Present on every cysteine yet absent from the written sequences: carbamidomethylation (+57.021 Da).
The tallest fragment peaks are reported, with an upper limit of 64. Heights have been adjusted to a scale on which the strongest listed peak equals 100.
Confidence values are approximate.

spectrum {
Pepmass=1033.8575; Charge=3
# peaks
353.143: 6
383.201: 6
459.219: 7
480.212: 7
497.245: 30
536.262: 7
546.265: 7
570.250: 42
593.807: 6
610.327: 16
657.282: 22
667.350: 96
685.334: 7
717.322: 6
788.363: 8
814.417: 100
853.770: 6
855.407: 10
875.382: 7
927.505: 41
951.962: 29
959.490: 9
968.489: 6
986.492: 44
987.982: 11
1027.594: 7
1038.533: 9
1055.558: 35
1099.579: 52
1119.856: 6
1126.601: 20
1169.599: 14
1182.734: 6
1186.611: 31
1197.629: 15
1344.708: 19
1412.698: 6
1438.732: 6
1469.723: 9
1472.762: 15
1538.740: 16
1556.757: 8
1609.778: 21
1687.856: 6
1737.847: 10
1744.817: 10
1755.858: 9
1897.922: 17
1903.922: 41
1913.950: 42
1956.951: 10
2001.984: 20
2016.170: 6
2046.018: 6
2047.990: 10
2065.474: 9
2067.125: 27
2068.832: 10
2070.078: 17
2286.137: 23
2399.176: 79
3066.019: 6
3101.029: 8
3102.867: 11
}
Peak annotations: 383.201 = y3 +NHL | 497.245 = y4 +N | 610.327 = y5 +L | 667.350 = y6 +G | 814.417 = y7 +F | 927.505 = y8 +I | 1055.558 = y9 +Q | 1126.601 = y10 +A | 1197.629 = y11 +A | 1344.708 = y12 +F | 1472.762 = y13 +Q | 1687.856 = y16 +GSA | 1913.950 = y18 +PE | 685.334 = b7 | 986.492 = b10 +STI | 1099.579 = b11 +L | 1186.611 = b12 +S | 1412.698 = b14 +PE | 1469.723 = b15 +G | 1556.757 = b16 +S | 1755.858 = b18 +AQ | 2286.137 = b23 | 480.212 = y4-NH3 | 1038.533 = y9-NH3 | 855.407 = b9-H2O | 968.489 = b10-H2O | 1538.740 = b16-H2O | 1609.778 = b17-H2O | 1737.847 = b18-H2O | 1956.951 = b20-NH3 | 570.250 = PEGSAQ internal
Likeliest peptide: LPSGIGCSTILSPEGSAQFAAQIFGLNNHL (almost certain)
Theoretical neutral mass: 3098.5495 Da; Bonds covered: 18 of 29; Organism: Mus musculus; Order taken from the database: L1-C7, S8-I10, P13-E14, N28-L30

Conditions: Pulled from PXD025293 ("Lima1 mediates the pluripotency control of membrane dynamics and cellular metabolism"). The sample was sourced from Mus musculus. The study examines the role of Lima1 in mouse embryos and pluripotent stem cells, including its control by the naive pluripotency circuit and its function in membrane blebbing and mitochondrial energetics. This proteomics dataset identifies potential Lima1 interactors by proximity-dependent biotinylation followed by enrichment of biotinylated peptides. Digested with trypsin. Measurements were performed with timsTOF Pro as the instrument. Fragments with a clear isotope pattern were recalculated as singly charged ions.